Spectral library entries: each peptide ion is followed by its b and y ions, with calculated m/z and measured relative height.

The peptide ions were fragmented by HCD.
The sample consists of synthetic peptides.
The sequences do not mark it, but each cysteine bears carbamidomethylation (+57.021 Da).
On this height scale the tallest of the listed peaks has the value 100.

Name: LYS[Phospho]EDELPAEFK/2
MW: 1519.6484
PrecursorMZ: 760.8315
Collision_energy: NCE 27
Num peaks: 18
147.113 7 y1
277.155 20 b2
294.181 27 y2
423.224 4 y3
444.153 8 b3
494.261 6 y4
591.314 100 y5
688.223 6 b5
704.289 3 y11++
704.398 21 y6
817.265 5 b6
833.440 19 y7
930.349 3 b7
948.467 30 y8
1077.510 12 y9
1227.482 2 b10
1244.508 35 y10
1407.572 3 y11

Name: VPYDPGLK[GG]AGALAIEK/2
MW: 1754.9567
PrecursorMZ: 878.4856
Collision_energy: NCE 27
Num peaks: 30
147.113 5 y1
197.128 12 b2
276.155 14 y2
360.192 5 b3
389.239 8 y3
460.277 7 y4
475.219 49 b4
573.361 3 y5
629.293 2 b6
641.380 100 y12++
684.370 6 b13++
698.893 11 y13++
701.419 9 y7
742.377 8 b7
772.456 17 y8
780.425 6 y14++
805.433 3 b15++
828.951 69 y15++
984.515 8 b8
1014.594 15 y9
1055.552 5 b9
1127.678 3 y10
1183.611 2 b11
1184.700 5 y11
1281.753 69 y12
1296.695 5 b12
1367.732 6 b13
1396.779 13 y13
1480.816 6 b14
1559.843 12 y14

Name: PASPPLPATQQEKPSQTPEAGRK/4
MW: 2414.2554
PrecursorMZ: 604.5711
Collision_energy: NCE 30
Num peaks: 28
147.113 12 y1
169.097 43 b2
256.129 39 b3
329.188 55 y6++
353.182 12 b4
379.711 4 y7++
431.272 16 y4
450.235 4 b5
535.783 16 y10++
560.315 12 y5
562.292 6 y15+++
563.319 98 b6
618.322 71 y17+++
657.368 88 y6
664.352 16 y12++
688.367 18 y19+++
720.718 100 y20+++
728.381 24 y13++
731.409 10 b8
749.729 6 y21+++
758.416 14 y7
792.410 18 y14++
829.431 10 b16++
842.934 39 y15++
878.453 27 y16++
926.979 71 y17++
1032.048 18 y19++
1070.559 12 y10

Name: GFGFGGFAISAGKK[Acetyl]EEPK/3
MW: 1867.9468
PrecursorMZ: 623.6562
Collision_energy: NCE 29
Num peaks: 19
147.113 9 y1
205.097 37 b2
244.166 29 y2
262.119 35 b3
464.759 3 y8++
508.275 5 y9++
564.817 8 y10++
600.335 13 y11++
673.869 4 y12++
702.380 20 y13++
730.891 96 y14++
800.451 8 y6
804.425 15 y15++
832.936 100 y16++
857.473 19 y7
928.510 10 y8
1015.542 39 y9
1128.626 16 y10
1199.663 10 y11

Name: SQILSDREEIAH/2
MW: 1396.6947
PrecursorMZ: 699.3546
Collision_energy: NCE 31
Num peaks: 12
156.077 100 y1
227.114 38 y2
329.182 8 b3
340.198 8 y3
529.759 5 b9++
754.384 8 y6
929.469 2 b8
956.443 15 y8
1058.511 20 b9
1069.527 8 y9
1171.595 25 b10
1242.632 60 b11

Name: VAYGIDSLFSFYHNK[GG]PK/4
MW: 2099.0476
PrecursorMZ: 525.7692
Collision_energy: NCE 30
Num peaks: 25
147.113 2 y1
171.113 8 b2
244.166 11 y2
334.176 3 b3
369.206 6 y5++
391.198 8 b4
427.884 4 y9+++
450.738 10 y6++
486.303 4 y3
504.282 5 b5
524.272 16 y7++
567.788 51 y8++
600.346 11 y4
619.309 6 b6
641.322 100 y9++
697.864 11 y10++
706.341 7 b7
737.405 15 y5
741.380 8 y11++
798.894 8 y12++
855.436 1 y13++
883.947 5 y14++
900.469 9 y6
1047.537 3 y7
1134.569 4 y8